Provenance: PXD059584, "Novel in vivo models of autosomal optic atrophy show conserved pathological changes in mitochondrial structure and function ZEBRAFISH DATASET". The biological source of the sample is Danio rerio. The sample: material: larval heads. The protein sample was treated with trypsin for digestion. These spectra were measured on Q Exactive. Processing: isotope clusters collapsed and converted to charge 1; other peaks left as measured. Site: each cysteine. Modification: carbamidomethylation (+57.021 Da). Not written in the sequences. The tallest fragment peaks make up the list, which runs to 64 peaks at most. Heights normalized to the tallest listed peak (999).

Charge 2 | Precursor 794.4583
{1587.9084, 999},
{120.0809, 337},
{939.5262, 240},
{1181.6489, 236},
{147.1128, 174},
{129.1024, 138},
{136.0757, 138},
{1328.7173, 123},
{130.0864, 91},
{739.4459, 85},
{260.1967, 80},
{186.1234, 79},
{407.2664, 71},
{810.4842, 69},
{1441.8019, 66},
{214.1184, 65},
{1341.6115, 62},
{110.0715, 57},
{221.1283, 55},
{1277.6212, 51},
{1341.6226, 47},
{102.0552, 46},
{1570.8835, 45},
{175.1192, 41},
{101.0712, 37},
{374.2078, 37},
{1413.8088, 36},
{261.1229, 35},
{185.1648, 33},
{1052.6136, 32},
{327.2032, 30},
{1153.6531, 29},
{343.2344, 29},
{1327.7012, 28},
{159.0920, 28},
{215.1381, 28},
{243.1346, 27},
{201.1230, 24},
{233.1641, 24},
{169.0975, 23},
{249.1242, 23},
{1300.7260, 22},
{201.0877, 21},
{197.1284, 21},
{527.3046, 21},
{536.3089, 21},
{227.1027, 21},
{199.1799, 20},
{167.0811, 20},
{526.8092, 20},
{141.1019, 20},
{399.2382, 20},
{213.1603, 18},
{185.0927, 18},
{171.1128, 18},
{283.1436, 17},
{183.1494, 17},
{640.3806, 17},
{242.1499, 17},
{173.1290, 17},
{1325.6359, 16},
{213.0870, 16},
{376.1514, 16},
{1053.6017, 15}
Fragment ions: 1587.9084 p; 120.0809 immonium F; 939.5262 b8; 1181.6489 b10; 147.1128 y1; 129.1024 y1-H2O; 1328.7173 b11; 130.0864 y1-NH3; 739.4459 b6; 260.1967 y2; 407.2664 y3; 810.4842 b7; 1441.8019 b12; 102.0552 immonium E; 101.0712 immonium Q; 1413.8088 y12-H2O; 185.1648 internal LV-CO; 1052.6136 b9; 1153.6531 a10; 215.1381 internal IE-CO; 243.1346 internal IE; 1300.7260 y11-H2O; 201.0877 internal AE; 536.3089 y4; 526.8092 b9++; 399.2382 b3; 213.1603 internal LV; 171.1128 internal VA; 640.3806 b5; 242.1499 internal QL
Shortlist:
#1 RIEQLVAEIEFLK (99%)
Elemental formula: C73H122N18O21; Calculated monoisotopic mass: 1586.9032 Da; Precursor error: -0.7 ppm; Explained intensity: 73%; Cleavages seen: 9 of 12; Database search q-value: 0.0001